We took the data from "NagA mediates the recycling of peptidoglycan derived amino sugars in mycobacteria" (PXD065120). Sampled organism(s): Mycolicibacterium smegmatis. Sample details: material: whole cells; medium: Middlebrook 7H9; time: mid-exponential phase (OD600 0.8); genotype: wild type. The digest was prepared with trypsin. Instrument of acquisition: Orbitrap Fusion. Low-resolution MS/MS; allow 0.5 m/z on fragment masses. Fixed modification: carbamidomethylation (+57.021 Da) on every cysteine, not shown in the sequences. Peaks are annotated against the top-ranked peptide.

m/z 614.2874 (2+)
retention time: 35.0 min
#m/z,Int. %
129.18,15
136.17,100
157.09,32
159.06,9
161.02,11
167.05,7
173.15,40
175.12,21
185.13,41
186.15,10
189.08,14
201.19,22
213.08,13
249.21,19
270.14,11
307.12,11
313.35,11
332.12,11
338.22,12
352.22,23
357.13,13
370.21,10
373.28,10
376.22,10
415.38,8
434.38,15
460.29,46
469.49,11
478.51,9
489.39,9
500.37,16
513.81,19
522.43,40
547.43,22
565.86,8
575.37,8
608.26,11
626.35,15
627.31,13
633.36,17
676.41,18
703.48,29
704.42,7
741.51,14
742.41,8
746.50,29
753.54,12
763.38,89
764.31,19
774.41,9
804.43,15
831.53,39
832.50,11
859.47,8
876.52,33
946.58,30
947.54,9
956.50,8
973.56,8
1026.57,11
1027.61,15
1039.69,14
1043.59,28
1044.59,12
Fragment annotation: 175.12 y1, 373.28 y3, 460.29 y4, 575.37 y5, 676.41 y6, 763.38 y7, 876.52 y8, 1039.69 y9, 189.08 b2, 352.22 b3, 157.09 y1-H2O, 859.47 y8-NH3, 136.17 Imm-Y, 764.31 y7 isotope
Peptide: GMYISTDSPTR (99%)
Error: +0.1 ppm
Explained intensity: 36%
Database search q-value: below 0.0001
Taxon: Mycolicibacterium smegmatis
Neutral mass: 1226.560 Da